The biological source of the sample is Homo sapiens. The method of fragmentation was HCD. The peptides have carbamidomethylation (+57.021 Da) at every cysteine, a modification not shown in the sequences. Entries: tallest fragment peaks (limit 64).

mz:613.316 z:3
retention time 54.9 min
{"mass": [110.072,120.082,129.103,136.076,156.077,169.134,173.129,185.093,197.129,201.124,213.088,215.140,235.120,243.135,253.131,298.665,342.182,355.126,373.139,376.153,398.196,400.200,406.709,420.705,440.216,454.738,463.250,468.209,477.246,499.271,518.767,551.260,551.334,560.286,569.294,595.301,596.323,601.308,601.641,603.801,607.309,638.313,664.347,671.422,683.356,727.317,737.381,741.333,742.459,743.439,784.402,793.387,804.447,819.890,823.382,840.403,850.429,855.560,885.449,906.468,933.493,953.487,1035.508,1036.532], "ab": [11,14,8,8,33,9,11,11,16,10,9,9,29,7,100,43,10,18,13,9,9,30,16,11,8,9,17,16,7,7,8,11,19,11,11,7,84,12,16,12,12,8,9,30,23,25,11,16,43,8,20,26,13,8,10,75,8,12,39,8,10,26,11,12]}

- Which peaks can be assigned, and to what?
  y(1) +H: 156.077
y(2) +P: 253.131
y(3) +F: 400.200
y(4) +V: 499.271
y(5) +P: 596.323
y(5)(2+): 298.665
y(6) +S: 683.356
y(6)(2+): 342.182
y(7) +T: 784.402
y(8) +T: 885.449
b(6): 727.317
b(7) +L: 840.403
b(7)(2+): 420.705
b(8) +L: 953.487
b(8)(2+): 477.246
y(2)-H2O: 235.120
b(7)-NH3: 823.382
b(9)-H2O: 1036.532
b(9)-H2O(2+): 518.767
b(10)-H2O(2+): 569.294
p-H2O(3+): 607.309
internal-PV-CO: 169.134
internal-SP: 185.093
internal-PV: 197.129
internal-LT: 215.140
immonium H: 110.072
immonium F: 120.082

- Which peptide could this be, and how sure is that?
  VDNHFNLLTTSPVFPH - 99%

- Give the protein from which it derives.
  Tripartite motif-containing protein 43B (TRIM43B, A6NCK2), residues 379 to 394; the same sequence is also encoded elsewhere (other genes: 1).

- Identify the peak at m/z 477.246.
  m/z 477.246 is due to b(8)(2+), that is, the first 8 residues (VDNHFNLL), charge 2+.